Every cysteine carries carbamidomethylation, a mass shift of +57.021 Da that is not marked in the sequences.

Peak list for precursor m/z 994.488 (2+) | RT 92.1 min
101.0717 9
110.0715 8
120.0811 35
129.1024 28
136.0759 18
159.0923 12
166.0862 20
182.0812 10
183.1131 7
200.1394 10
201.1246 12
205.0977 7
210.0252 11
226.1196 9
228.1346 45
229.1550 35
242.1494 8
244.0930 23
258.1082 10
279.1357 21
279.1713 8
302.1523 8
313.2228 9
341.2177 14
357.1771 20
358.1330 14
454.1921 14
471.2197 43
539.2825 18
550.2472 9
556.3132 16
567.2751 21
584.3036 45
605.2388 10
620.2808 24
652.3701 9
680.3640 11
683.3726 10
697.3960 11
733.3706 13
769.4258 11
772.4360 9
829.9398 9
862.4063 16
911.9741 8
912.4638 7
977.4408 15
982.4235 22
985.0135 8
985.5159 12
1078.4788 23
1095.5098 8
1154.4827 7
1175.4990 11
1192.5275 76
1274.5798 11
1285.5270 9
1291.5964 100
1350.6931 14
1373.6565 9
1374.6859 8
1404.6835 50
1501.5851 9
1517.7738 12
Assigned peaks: y5 at 620.28, y6 +L at 733.37, y7 +E at 862.41, y8 +D at 977.44, y9 +T at 1078.48, y10 +N at 1192.53, y11 +V at 1291.60, y12 +I at 1404.68, y13 +L at 1517.77, b2 +IN at 228.13, b3 +E at 357.18, b4 +N at 471.22, b5 +L at 584.30, b6 +I at 697.40, y10-17 at 1175.50, y11-17 at 1274.58, b4-17 at 454.19, b5-17 at 567.28, b6-17 at 680.36, b12-18 at 1350.69, a2 at 200.14, a5 at 556.31, internal-NE at 244.09, internal-NLI at 341.22
Leading candidate: INENLIVNTDELGRDCL (0.99)
Chemical formula: C82H138N24O31S
Monoisotopic mass: 1986.9681 Da
Matched intensity: 56%
Bond coverage: 11 of 16
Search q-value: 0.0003

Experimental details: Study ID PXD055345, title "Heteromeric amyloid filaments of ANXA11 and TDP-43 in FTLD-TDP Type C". The biological source of the sample is Homo sapiens. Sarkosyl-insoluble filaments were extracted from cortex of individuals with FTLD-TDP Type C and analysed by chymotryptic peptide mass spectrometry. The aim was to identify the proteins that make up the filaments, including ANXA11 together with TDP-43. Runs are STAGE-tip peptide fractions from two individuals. Sample details: material: prefrontal cortex, sarkosyl-insoluble filament extract; clinical group: FTLD-TDP type C; extract: sarkosyl-insoluble, chymotrypsin digest; fraction: 3. Cleavage enzyme: chymotrypsin. Instrument and fragmentation method: Q Exactive Plus, HCD.